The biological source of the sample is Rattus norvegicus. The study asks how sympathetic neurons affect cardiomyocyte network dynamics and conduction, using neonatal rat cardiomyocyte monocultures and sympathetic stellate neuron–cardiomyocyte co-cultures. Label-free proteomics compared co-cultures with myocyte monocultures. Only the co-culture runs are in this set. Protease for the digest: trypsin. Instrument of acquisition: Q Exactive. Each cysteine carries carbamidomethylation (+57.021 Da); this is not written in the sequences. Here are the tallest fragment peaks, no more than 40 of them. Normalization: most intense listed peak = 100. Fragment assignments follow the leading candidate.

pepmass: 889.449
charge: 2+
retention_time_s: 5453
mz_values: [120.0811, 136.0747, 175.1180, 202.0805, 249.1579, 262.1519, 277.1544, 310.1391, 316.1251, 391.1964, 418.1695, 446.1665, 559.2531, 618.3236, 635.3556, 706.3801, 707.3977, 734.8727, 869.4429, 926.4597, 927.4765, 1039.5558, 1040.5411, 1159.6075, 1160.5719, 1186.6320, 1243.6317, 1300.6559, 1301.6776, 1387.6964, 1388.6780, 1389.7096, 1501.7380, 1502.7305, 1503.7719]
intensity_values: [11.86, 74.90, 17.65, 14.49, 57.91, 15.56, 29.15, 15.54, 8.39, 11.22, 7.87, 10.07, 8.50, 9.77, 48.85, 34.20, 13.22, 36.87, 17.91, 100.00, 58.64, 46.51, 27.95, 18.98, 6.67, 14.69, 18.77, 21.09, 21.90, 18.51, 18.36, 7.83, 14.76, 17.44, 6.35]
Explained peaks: 926.4597 = y8; 136.0747 = immonium Y; 249.1579 = a2; 635.3556 = y5; 1039.5558 = y9; 706.3801 = y6; 277.1544 = b2; 1300.6559 = y12; 1243.6317 = y11; 1387.6964 = y13; 869.4429 = y7; 175.1180 = y1; 1502.7305 = y14 M+1; 262.1519 = y2; 1501.7380 = y14; 1186.6320 = y10; 202.0805 = NS internal; 120.0811 = immonium F; 391.1964 = b3; 618.3236 = y5-NH3; 316.1251 = NSGG internal
Assignment: YLNSGGFIGYAPYISR 0.99
PTMs: none
Formula: C84H120N20O23
Theoretical neutral mass: 1776.8835 Da
Intensity explained: 70%
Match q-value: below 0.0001
Precursor neutral mass: 1776.883 Da